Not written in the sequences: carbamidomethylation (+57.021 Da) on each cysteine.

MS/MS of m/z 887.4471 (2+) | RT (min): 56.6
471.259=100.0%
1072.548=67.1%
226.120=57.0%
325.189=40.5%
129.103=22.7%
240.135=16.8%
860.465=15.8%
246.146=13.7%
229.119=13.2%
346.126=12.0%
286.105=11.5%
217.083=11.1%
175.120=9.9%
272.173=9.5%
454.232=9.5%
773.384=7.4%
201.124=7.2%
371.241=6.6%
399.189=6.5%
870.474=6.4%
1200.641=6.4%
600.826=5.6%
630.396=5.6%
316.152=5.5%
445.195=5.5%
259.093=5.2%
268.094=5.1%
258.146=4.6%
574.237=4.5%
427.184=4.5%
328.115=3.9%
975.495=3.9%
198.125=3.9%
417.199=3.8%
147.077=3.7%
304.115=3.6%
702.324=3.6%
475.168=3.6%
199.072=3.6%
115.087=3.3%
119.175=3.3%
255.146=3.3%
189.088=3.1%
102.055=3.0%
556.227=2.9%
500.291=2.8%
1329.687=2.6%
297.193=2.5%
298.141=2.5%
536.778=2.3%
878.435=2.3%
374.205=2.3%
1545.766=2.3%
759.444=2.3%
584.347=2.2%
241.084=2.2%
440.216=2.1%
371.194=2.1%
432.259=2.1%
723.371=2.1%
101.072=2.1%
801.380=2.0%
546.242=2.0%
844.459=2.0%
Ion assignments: 102.06 -> immonium E, 175.12 -> y1, 201.12 -> a2, 229.12 -> b2, 255.15 -> y2-NH3, 272.17 -> y2, 298.14 -> b3-H2O, 316.15 -> b3, 328.12 -> int ESE-H2O, 346.13 -> int ESE, 371.24 -> y3, 417.20 -> a4, 427.18 -> b4-H2O, 445.20 -> b4, 475.17 -> int ESEE, 536.78 -> y10^2, 546.24 -> a5, 556.23 -> b5-H2O, 574.24 -> b5, 600.83 -> y11^2, 773.38 -> y14^2, 860.47 -> y8, 878.44 -> p-H2O^2, 975.50 -> y9, 1072.55 -> y10, 1200.64 -> y11, 1329.69 -> y12, 1545.77 -> y14
Shortlist:
1. VESEEKPDGGFVEVPR - 90%
PTMs: none
Precursor mass error: +12.1 ppm
Intensity explained: 37%
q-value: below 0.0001
Protein match: malate dehydrogenase (oxaloacetate-decarboxylating) (MAE1, Q5A4M2)
Protein's organism: Candida albicans

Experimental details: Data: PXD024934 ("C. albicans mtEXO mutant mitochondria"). The sample is from Candida albicans. Experimental condition: material: isolated mitochondria; extract: FASP trypsin digest. Proteins were cut into peptides with trypsin. These are HCD spectra acquired on LTQ Orbitrap Elite.